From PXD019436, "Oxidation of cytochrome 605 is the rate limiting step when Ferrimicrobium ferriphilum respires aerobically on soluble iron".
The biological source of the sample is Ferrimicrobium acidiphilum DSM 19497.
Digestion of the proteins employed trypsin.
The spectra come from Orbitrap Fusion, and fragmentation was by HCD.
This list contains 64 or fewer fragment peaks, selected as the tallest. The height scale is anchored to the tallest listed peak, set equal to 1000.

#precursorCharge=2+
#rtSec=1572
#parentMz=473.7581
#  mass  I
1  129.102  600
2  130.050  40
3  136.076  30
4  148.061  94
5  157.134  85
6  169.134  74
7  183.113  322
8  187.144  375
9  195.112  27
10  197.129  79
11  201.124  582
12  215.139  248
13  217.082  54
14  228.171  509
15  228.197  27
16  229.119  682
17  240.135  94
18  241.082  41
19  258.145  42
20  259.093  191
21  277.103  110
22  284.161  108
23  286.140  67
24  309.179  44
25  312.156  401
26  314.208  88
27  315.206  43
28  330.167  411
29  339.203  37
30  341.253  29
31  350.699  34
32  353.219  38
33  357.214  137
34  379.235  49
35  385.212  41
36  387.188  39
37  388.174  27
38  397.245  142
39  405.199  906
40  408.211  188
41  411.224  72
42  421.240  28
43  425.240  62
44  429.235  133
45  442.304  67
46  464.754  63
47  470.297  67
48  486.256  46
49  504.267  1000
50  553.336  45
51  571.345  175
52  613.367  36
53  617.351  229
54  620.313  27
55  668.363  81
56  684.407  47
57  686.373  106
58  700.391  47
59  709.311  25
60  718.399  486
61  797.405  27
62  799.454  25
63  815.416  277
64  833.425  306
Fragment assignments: y1 148.061 | y2 277.103 | y3 405.199 | y4 504.267 | y5 617.351 | y5^2 309.179 | y6 718.399 | y7 833.425 | b2 229.119 | b3 330.167 | b7 799.454 | y1-18 130.050 | y2-18 259.093 | y3-18 387.188 | y3-17 388.174 | y4-18 486.256 | y6-18 700.391 | y6-18^2 350.699 | y7-18 815.416 | y7-18^2 408.211 | b3-18 312.156 | b4-18 425.240 | a2 201.124 | parent-18^2 464.754 | internal TI-28 187.144 | internal TI-18 197.129 | internal TI 215.139 | internal DT 217.082 | internal VK 228.171 | internal KE-18 240.135 | internal KE 258.145 | internal TIV 314.208 | internal VKE-18 339.203 | internal IVK 341.253 | internal VKE 357.214 | internal DTIV 429.235 | internal TIVK 442.304 | internal IVKE 470.297
Best candidate: LDTIVKEE
Confidence: confident, 99%
Elemental formula: C41H71N9O16 | Monoisotopic mass: 945.5019 Da | Precursor error: -0.2 ppm | Matched intensity: 78% | Bonds covered: 7 of 7 | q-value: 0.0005 | Taxon: Ferrimicrobium acidiphilum | Neutral mass: 945.502 Da | Peptide ends: one end was not made by the enzyme | Residues whose order the peaks leave open: none